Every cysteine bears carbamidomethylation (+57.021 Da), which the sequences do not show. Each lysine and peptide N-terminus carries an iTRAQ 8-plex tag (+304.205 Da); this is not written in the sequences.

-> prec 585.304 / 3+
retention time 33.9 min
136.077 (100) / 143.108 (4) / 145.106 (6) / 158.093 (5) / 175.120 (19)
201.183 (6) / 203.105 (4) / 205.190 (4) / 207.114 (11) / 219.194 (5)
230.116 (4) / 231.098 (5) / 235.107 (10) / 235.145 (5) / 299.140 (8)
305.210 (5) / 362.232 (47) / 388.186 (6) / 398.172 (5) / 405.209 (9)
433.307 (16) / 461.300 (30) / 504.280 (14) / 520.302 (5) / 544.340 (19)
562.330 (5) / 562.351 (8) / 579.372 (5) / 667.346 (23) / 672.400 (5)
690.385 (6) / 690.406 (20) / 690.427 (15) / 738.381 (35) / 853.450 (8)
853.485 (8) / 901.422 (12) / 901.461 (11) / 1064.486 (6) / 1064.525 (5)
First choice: GVTQYYAYVTER (near certain)
Modifications: only the fixed ones | Formula: C73[13C]7H120N19[15N]O24 | Calculated mass: 1752.8990 Da | Explained intensity: 78% | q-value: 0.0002 | Protein match: RNA helicase (DDX6, A0ABI7XQP8) | Residues: 308-319 | Measured neutral mass: 1752.890 Da | Order not fixed by the main ion series: T10-E11
Identified fragments: 136.077 immonium Y, 158.093 y1-NH3, 175.120 y1, 203.105 y3++, 207.114 internal-YA-CO, 231.098 internal-TE, 235.107 internal-YA, 305.210 whole tag, 362.232 b1, 388.186 y3-NH3, 398.172 internal-YYA, 405.209 y3, 433.307 a2, 461.300 b2, 504.280 y4, 544.340 b3-H2O, 562.351 b3, 667.346 y5, 672.400 b4-H2O, 690.406 b4, 738.381 y6, 853.485 b5, 1064.486 y8

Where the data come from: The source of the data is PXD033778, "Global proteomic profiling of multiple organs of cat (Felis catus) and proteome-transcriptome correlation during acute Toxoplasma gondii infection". Derived from Felis catus. Conditions of this sample: time: 7 days post-infection. Proteins were digested with trypsin. Spectra from TripleTOF 5600.